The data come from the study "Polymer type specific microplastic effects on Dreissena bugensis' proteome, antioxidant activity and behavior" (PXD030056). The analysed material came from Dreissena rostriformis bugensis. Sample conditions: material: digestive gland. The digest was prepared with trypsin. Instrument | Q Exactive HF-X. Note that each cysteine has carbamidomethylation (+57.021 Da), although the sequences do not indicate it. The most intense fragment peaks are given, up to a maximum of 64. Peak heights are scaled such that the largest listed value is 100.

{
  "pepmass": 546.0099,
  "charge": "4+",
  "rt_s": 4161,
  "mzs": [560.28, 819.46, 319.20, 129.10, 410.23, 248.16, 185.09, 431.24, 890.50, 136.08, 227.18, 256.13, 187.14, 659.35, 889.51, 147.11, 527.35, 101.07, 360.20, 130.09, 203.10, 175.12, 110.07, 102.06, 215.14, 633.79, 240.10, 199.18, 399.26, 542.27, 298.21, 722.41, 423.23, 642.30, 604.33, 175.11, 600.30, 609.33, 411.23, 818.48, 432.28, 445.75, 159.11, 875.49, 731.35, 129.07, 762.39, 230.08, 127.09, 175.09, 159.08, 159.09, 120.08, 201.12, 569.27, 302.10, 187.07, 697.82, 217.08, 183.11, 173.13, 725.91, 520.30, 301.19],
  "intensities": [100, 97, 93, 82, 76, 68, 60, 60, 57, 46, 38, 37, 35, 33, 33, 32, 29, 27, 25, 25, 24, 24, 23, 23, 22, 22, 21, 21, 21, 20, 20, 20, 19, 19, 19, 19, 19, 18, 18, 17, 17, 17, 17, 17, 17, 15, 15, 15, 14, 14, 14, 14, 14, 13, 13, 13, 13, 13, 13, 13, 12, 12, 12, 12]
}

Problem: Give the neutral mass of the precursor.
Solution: M = (m/z − 1.00728) × 4 = 2180.010 Da.

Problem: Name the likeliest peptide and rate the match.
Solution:
1. KLENDM[+15.9949]KDFEQQVEAANR: almost certain

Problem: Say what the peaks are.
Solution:
175.12,y1
360.20,y3
431.24,y4
560.28,y5
659.35,y6
600.30,b5
569.27,b9²⁺
633.79,b10²⁺
697.82,b11²⁺
542.27,y5-H2O
101.07,immonium Q
102.06,immonium E
120.08,immonium F
Apparently also in the isolation window: TTAPLEAVYK, 2+, precursor 546.80. Ions: y1 147.11, b2 203.10, y5 609.33, y6 722.41, y7 819.46, y8 890.50